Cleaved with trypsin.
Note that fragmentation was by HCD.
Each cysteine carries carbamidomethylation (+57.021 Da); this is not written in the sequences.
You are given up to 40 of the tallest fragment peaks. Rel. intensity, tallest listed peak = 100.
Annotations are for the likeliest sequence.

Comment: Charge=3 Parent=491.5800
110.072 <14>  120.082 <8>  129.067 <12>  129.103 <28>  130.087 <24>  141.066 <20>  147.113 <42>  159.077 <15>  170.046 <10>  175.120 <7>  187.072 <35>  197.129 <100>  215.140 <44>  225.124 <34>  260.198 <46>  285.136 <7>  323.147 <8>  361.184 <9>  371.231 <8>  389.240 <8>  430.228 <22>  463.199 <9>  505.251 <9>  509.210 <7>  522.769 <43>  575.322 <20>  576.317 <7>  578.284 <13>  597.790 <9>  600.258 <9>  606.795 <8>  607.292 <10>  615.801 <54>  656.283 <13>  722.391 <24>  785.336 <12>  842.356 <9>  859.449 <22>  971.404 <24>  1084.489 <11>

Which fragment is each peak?
y1 +K = 147.11, y2 +I = 260.20, y3 +E = 389.24, y4 +W = 575.32, y5 +F = 722.39, y6 +H = 859.45, y6 2+ = 430.23, y8 2+ +GQ = 522.77, y10 2+ +GE = 615.80, b9 = 1084.49, y1-H2O = 129.10, y1-NH3 = 130.09, y3-H2O = 371.23, y9-H2O 2+ = 578.28, y10-H2O 2+ = 606.80, y10-NH3 2+ = 607.29, b2-H2O = 225.12, a2 = 215.14, int(GE-CO) = 159.08, int(GE) = 187.07, int(HF) = 285.14, int(GQH) = 323.15, int(FWE) = 463.20, int(HFWE) = 600.26, immonium H = 110.07, immonium F = 120.08

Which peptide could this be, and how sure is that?
  ELGEGQHFWEIK, confident, 99%

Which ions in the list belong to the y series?
y1, y2, y3, y4, y5, y6, y8 and y10.